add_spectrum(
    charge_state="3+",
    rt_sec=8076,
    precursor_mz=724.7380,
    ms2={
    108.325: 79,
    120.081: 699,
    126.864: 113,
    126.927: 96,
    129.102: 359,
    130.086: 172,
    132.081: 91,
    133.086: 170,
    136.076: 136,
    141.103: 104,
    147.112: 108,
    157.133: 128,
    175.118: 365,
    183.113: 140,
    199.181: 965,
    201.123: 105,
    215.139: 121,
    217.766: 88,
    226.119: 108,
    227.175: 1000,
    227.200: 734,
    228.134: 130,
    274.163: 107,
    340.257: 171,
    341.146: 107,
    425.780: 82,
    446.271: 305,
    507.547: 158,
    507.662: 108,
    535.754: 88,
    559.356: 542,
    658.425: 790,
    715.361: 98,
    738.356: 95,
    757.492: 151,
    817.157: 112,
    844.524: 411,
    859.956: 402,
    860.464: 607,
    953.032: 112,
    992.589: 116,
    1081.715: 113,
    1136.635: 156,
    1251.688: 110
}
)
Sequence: ILLNPQDKDGSFSVVITGLR
Confidence: fairly high, 90%
Runners-up: none
Modifications: none | Calculated mass: 2171.1950 Da | Mass error: -1.3 ppm | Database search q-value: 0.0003 | From protein: Polymeric immunoglobulin receptor (PIGR, P01833) | Protein positions: 297-316 | Taxon: Homo sapiens | Measured neutral mass: 2171.192 Da | Residues the ladder does not order: P5-F12, T17-L19
Matched peaks: 120.081 imm F | 175.118 y1+ | 199.181 a2+ | 215.139 internal IT | 226.119 internal PQ | 227.175 b2+ | 228.134 internal LN | 340.257 b3+ | 341.146 internal PQD | 446.271 y4+ | 559.356 y5+ | 658.425 y6+ | 757.492 y7+ | 844.524 y8+ | 859.956 y16++ | 860.464 y16++ iso1

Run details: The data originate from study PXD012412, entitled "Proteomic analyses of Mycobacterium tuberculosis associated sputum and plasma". The study's record names Mycobacterium tuberculosis and Homo sapiens. Experimental condition: extract: FASP tryptic digest. Enzyme: trypsin. Instrument: Q Exactive (fragmentation by HCD).